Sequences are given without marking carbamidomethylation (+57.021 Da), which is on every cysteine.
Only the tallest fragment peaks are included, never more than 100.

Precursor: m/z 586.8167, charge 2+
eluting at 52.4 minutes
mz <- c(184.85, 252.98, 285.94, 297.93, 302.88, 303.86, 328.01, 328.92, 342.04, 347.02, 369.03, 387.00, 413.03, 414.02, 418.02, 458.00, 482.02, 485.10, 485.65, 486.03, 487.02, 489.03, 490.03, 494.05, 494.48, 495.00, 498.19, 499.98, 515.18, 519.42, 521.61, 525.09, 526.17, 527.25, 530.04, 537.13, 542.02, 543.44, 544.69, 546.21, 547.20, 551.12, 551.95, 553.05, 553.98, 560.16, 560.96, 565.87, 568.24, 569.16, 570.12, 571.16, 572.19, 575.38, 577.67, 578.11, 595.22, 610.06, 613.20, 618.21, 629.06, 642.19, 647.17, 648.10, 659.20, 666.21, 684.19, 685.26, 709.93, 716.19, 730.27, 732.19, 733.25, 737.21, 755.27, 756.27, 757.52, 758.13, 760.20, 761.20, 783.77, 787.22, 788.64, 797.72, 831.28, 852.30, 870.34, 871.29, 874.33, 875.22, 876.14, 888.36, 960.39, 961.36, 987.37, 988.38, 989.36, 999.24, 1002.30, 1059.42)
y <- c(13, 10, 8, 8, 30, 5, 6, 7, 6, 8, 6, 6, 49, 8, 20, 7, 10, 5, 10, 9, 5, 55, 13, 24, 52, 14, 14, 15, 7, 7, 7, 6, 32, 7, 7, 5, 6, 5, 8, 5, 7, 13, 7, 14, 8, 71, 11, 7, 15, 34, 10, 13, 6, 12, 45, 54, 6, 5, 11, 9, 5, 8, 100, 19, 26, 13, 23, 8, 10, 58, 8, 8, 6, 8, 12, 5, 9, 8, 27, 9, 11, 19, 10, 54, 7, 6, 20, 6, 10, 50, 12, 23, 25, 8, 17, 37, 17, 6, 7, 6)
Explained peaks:
y2	302.88
y3	418.02
y4	489.03
y5	560.16
y6	647.17
y7	760.20
y8	875.22
y9	988.38
y9^2	494.48
y10	1059.42
b2	184.85
b4	413.03
b5	526.17
b6	613.20
b7	684.19
b8	755.27
b9	870.34
y2-NH3	285.94
y5-H2O	542.02
y6-H2O	629.06
b6-H2O	595.22
b7-H2O	666.21
b8-H2O	737.21
b9-H2O	852.30
a5	498.19
parent-H2O^2	578.11
b4+i	414.02
y4+i	490.03
b5+i	527.25
y5+i	560.96
y6+i	648.10
b7+i	685.26
b8+i	756.27
y7+i	761.20
b9+i	871.29
y8+i	876.14
y9+i	989.36
Proposed sequence: IAIDLSAADQR - confident, 99%
Molecular formula: C49H85N15O18
Calculated monoisotopic mass: 1171.6197 Da
Matched intensity: 52%
Bond coverage: 9 of 10
Residues the ladder does not order: Q10-R11

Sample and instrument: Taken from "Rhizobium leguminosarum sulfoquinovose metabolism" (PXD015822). Taxonomy: Rhizobium cf. leguminosarum. Sample conditions: material: whole cell lysate; treatment: sulfoquinovose. Digestion: trypsin. Instrument used: LTQ Orbitrap Elite. Fragmentation used: CID. Fragment m/z values are accurate only to about 0.5.